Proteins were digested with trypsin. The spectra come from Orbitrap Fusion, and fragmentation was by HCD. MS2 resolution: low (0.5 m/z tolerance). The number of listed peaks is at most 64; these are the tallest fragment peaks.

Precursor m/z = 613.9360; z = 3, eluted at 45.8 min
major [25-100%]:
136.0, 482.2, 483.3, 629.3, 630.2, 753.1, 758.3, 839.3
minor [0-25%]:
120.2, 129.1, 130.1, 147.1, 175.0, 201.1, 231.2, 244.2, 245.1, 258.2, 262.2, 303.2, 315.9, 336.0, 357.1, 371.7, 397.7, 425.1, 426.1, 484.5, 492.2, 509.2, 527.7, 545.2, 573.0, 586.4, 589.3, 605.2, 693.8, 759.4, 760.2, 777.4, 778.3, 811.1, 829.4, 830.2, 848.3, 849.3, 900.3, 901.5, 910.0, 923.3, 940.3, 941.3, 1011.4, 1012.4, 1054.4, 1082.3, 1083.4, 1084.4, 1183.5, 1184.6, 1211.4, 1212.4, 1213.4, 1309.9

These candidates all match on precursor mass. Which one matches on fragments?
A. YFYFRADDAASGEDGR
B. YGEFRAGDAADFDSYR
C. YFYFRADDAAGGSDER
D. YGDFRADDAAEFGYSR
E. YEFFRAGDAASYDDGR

Option: D; peptide: YGDFRADDAAEFGYSR.

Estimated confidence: 0.99
Peak assignments:
175.0  y1
262.2  y2
425.1  y3
482.2  y4
629.3  y5
758.3  y6
829.4  y7
900.3  y8
753.1  y13++
839.3  y15++
336.0  b3
940.3  b8
1011.4  b9
1082.3  b10
1211.4  b11
244.2  y2-H2O
923.3  b8-NH3
136.0  immonium Y
483.3  y4 isotope
630.2  y5 isotope
759.4  y6 isotope
941.3  b8 isotope
1012.4  b9 isotope
1083.4  b10 isotope
1212.4  b11 isotope